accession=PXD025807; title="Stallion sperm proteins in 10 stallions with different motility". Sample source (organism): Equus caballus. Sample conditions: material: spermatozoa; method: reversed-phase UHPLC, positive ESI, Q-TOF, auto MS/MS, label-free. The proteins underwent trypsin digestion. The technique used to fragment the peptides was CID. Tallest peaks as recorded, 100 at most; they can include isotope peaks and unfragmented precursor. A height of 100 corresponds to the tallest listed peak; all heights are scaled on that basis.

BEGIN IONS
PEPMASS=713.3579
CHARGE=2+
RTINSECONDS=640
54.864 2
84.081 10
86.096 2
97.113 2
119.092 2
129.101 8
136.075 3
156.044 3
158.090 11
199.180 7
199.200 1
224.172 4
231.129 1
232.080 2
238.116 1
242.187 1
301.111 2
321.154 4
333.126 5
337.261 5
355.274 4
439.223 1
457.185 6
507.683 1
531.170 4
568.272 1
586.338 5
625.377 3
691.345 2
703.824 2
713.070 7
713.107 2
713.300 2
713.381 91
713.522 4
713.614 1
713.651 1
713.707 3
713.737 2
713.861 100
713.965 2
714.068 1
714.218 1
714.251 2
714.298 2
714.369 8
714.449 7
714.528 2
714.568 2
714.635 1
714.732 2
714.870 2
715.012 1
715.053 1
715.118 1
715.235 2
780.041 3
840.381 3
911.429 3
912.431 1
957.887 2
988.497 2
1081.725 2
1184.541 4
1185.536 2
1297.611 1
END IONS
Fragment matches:
158.090,y1-NH3+
84.081,Imm-K-NH3
333.126,C(cam)AT internal
337.261,b3-H2O+
586.338,b5+
355.274,b3+
321.154,y2-NH3+
224.172,b2-H2O+
1184.541,y10+
136.075,Imm-Y
840.381,y7+
911.429,y8+
1185.536,y10+ isotope
86.096,Imm-L/I
439.223,y3+
1297.611,y11+
242.187,b2+
912.431,y8+ isotope
568.272,y4+
Best hit: KLIC(cam)ATNGQ(deam)TYR (probable, 85%); alternatively KLIC(cam)ATN(deam)GQTYR (outside chance, 10%)
Mods: carbamidomethylation on C4 and deamidation on Q9 | Molecular formula: C60H100N18O20S | Matched intensity: 19% | Bond coverage: 7 of 11 | Source protein: Kazal-like domain-containing protein (LOC102149479, A0A9L0S0X5) | Organism: Equus caballus | Order not shown by the fragments: T6-G8, T10-R12